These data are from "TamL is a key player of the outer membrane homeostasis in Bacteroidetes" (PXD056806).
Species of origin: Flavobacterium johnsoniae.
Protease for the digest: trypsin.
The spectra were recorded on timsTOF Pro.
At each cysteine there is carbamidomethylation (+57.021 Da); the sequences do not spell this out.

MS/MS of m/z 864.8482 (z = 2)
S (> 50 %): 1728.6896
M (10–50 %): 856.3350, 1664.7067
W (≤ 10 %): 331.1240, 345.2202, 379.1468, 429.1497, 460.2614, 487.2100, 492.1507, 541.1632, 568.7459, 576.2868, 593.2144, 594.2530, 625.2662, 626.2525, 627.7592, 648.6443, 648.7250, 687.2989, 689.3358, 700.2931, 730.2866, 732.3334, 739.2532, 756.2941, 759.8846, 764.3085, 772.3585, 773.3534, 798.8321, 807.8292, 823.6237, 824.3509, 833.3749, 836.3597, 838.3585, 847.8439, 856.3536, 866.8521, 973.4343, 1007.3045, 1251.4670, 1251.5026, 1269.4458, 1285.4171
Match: NSEFDYHM(+15.99)NDDLGR, probability 0.99
Formula: C71H101N21O28S; Calculated monoisotopic mass: 1727.6846 Da; Intensity explained: 70%; Order taken from the database: M8-D10, L12-R14
Labelled peaks:
b3	331.1240
y3	345.2202
y8^2+	487.2100
y9^2+	568.7459
b5	593.2144
y10-CH4SO^2+	594.2530
y10^2+	626.2525
b6-NH3	739.2532
b6	756.2941
y12^2+	764.3085
y7-CH4SO	772.3585
y13-H2O^2+	798.8321
y13^2+	807.8292
y7	836.3597
p-NH3^2+	856.3350
y8	973.4343
y10	1251.5026
b10	1269.4458
p	1728.6896